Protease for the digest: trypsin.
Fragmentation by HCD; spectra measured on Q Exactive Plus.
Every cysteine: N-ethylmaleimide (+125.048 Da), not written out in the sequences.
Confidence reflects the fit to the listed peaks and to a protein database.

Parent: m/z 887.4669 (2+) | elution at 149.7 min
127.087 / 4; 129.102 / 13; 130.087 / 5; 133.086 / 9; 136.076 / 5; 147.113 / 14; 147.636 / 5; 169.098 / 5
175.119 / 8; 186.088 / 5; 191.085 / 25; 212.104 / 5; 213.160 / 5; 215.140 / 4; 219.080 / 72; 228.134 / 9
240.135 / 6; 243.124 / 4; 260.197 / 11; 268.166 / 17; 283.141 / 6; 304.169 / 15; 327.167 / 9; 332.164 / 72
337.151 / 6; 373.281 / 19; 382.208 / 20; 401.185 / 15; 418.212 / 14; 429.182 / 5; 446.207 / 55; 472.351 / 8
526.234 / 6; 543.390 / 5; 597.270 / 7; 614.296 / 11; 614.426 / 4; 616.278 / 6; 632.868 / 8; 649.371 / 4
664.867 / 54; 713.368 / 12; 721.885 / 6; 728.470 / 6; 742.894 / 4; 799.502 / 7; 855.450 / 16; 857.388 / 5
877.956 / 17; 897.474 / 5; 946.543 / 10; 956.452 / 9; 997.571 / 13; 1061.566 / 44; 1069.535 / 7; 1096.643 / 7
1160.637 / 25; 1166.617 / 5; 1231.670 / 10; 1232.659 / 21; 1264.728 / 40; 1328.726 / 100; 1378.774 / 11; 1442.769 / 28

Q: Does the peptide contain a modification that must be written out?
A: Yes, the following: oxidation on M1 and oxidation on M9.

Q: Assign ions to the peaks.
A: 1328.726: y13, 219.080: b2, 332.164: b3, 446.207: b4, 664.867: y13^2, 1061.566: y10, 1264.728: y13-64, 1442.769: y14, 191.085: a2, 1160.637: y11, 382.208: b4-64, 373.281: y3, 268.166: b3-64, 304.169: a3, 418.212: a4, 147.113: y1, 997.571: y10-64, 129.102: y1-18, 713.368: b7, 614.296: b6, 260.197: y2, 1378.774: y14-64, 1231.670: y12, 946.543: y9, 228.134: LN internal, 632.868: y13-64^2, 472.351: y4, 799.502: y8, 597.270: b6-17, 1096.643: y11-64, 721.885: y14^2, 526.234: b5-17, 283.141: NPA internal, 728.470: y7, 130.087: y1-17, 169.098: PA internal, 186.088: AN internal, 543.390: y5, 429.182: b4-17, 213.160: VL internal, 212.104: NP internal, 649.371: b7-64, 614.426: y6

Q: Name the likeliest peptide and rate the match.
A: M[Oxidation]ALNPAVDM[Oxidation]ANAAVLLK (confidence 0.99)

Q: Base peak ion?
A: m/z 1328.726 is assigned as y13, that is, the last 13 residues (PAVDMANAAVLLK), charge 1+.

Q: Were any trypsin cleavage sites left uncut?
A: No site was missed.

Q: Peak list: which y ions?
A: y1, y2, y3, y4, y5, y6, y7, y8, y9, y10, y11, y12, y13 and y14.

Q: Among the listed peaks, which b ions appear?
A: b2, b3, b4, b6 and b7.